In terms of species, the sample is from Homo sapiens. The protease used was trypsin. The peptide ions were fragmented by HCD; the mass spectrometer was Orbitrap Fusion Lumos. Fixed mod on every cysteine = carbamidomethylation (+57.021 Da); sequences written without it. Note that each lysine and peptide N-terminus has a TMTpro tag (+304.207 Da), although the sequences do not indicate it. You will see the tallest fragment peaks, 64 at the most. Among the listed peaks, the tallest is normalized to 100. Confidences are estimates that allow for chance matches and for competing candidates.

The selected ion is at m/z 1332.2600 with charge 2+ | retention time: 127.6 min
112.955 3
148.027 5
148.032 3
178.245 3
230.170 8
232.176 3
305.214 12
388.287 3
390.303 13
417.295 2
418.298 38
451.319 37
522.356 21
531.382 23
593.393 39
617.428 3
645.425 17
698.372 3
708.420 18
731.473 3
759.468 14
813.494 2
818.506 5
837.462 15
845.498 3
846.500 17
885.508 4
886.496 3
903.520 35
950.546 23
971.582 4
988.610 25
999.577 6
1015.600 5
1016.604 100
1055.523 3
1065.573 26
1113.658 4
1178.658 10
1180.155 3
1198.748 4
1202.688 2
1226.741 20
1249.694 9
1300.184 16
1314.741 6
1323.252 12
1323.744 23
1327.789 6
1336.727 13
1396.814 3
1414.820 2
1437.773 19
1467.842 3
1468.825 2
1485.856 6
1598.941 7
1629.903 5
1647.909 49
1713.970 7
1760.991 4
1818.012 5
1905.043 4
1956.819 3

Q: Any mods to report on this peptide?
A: No modifications to list.

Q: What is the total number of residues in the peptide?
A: Its length is 20 residues.

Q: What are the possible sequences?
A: ILNNSGLPITSAIDLEDAAK - very strong

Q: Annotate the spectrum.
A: 451.319 [y1]; 522.356 [y2]; 593.393 [y3]; 708.420 [y4]; 837.462 [y5]; 950.546 [y6]; 1065.573 [y7]; 1178.658 [y8]; 1249.694 [y9]; 1336.727 [y10]; 1437.773 [y11]; 1647.909 [y13]; 1760.991 [y14]; 1818.012 [y15]; 1905.043 [y16]; 418.298 [b1]; 531.382 [b2]; 645.425 [b3]; 759.468 [b4]; 846.500 [b5]; 903.520 [b6]; 1016.604 [b7]; 1113.658 [b8]; 1226.741 [b9]; 1327.789 [b10]; 1414.820 [b11]; 1485.856 [b12]; 1598.941 [b13]; 1713.970 [b14]; 1629.903 [y13-H2O]; 885.508 [b6-H2O]; 886.496 [b6-NH3]; 999.577 [b7-NH3]; 1396.814 [b11-H2O]; 1467.842 [b12-H2O]; 1468.825 [b12-NH3]; 390.303 [a1]; 617.428 [a3]; 731.473 [a4]; 818.506 [a5]; 988.610 [a7]; 1198.748 [a9]; 1323.252 [precursor-H2O++]; 1323.744 [precursor-NH3++]; 305.214 [cleaved tag]

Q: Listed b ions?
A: b1, b2, b3, b4, b5, b6, b7, b8, b9, b10, b11, b12, b13 and b14.